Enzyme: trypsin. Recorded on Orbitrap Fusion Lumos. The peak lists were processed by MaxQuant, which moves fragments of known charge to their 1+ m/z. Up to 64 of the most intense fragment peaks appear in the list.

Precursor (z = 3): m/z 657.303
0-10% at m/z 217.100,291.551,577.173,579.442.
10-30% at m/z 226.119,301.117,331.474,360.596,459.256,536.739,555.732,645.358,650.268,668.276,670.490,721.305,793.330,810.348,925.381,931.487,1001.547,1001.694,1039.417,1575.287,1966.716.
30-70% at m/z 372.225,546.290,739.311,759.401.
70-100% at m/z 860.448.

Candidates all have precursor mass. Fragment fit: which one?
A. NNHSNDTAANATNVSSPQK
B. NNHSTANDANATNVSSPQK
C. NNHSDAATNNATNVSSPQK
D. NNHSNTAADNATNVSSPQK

D, sequence NNHSNTAADNATNVSSPQK.

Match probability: 99%
Ions assigned:
  226.119 int PQ
  301.117 int ADN
  372.225 y3
  459.256 y4
  546.290 y5
  555.732 b11++
  645.358 y6
  650.268 b6-H2O
  668.276 b6
  721.305 b7-H2O
  739.311 b7
  759.401 y7
  793.330 b8-NH3
  810.348 b8
  860.448 y8
  925.381 b9
  931.487 y9
  1039.417 b10